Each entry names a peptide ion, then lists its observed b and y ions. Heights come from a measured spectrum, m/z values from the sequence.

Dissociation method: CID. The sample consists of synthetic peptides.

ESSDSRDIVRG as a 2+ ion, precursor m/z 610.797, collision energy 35
232.140 2 y2
331.209 3 y3
389.154 1 b7++
401.730 100 y7++
444.293 24 y4
445.696 9 b8++
495.230 9 b9++
502.760 9 y9++
506.173 2 b5
546.276 43 y10++
559.320 8 y5
573.281 18 b10++
662.274 4 b6
777.301 14 b7
890.385 3 b8
989.453 4 b9

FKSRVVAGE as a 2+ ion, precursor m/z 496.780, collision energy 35
148.060 3 y1
205.082 7 y2
276.119 16 y3
359.224 6 b6++
375.187 2 y4
394.742 28 b7++
423.253 29 b8++
474.256 9 y5
519.304 2 b4
618.372 4 b5
630.357 5 y6
717.389 100 y7
788.478 14 b7
845.499 9 b8

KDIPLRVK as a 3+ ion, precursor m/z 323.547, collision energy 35
246.181 100 y2
306.713 47 y5++
363.255 26 y6++
402.282 11 y3
411.763 26 b7++
420.769 95 y7++
612.419 21 y5

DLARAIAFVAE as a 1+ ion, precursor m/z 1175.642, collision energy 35
456.257 5 b4
527.294 1 b5
711.415 3 b7
858.483 3 b8
876.494 3 y8
947.531 6 y9
957.552 8 b9
1028.589 16 b10
1060.615 100 y10

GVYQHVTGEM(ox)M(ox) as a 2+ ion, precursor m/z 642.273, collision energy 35
313.089 41 y2
320.160 2 b3
442.131 9 y3
448.219 2 b4
482.697 5 y8++
486.233 2 b9++
499.153 71 y4
559.750 15 b10++
564.228 70 y9++
585.278 12 b5
600.200 38 y5
613.763 2 y10++
684.346 42 b6
699.269 12 y6
785.394 100 b7
836.328 15 y7
842.416 17 b8
964.386 7 y8
971.458 60 b9
1118.494 39 b10
1127.450 6 y9

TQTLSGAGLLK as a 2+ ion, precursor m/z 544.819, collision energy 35
230.114 41 b2
260.197 4 y2
331.161 11 b3
373.281 2 y3
430.302 7 y4
444.245 10 b4
494.295 3 y10++
501.340 3 y5
531.277 5 b5
558.361 18 y6
588.299 1 b6
645.393 38 y7
659.336 2 b7
716.357 2 b8
758.477 30 y8
829.441 3 b9
859.525 100 y9
942.525 4 b10